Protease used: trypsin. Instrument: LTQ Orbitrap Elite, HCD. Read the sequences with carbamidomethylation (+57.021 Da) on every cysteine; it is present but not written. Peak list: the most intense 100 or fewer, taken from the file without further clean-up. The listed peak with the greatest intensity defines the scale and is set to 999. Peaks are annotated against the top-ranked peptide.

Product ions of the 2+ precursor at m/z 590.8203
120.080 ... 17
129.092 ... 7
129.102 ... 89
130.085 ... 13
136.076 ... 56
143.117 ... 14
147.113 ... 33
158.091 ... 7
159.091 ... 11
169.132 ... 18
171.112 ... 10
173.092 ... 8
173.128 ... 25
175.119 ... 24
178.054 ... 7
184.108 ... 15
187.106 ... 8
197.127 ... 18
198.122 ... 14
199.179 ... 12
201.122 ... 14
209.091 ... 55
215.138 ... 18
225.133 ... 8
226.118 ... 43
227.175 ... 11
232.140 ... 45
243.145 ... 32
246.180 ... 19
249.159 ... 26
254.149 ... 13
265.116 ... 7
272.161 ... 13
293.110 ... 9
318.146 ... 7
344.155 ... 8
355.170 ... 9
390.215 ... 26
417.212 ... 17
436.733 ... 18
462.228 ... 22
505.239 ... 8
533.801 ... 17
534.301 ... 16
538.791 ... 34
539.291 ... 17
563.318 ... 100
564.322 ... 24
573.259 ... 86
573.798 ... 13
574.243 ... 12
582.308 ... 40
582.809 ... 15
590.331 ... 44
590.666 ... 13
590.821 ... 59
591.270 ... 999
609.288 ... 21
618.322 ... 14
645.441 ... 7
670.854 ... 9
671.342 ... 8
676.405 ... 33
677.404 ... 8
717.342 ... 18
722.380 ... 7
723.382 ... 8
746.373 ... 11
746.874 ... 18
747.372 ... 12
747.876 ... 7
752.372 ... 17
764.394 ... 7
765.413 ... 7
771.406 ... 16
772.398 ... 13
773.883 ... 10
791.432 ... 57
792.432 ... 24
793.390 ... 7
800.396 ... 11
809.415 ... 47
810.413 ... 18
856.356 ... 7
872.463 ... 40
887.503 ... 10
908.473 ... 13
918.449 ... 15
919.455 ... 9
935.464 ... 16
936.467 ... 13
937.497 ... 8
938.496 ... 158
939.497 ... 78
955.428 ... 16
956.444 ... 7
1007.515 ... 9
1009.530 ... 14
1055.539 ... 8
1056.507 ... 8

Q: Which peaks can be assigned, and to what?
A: 120.080 imm. F, 129.102 y1-H2O, 130.085 y1-NH3, 136.076 imm. Y, 147.113 y1, 225.133 b2-H2O, 226.118 b2-NH3, 243.145 b2, 246.180 y2, 318.146 internal PGY, 390.215 b3, 417.212 internal PGYV, 505.239 b4, 533.801 y9++, 534.301 y9++ M+1, 563.318 y5, 564.322 y5 M+1, 582.308 prec-NH3++, 582.809 prec-NH3++ M+1, 590.331 a5, 590.821 prec++, 618.322 b5, 676.405 y6, 677.404 y6 M+1, 772.398 b7, 791.432 y7, 792.432 y7 M+1, 918.449 b8-NH3, 919.455 b8-NH3 M+1, 935.464 b8, 936.467 b8 M+1, 938.496 y8, 939.497 y8 M+1

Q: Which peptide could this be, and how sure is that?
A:
1. NKFDIPGYVK	99%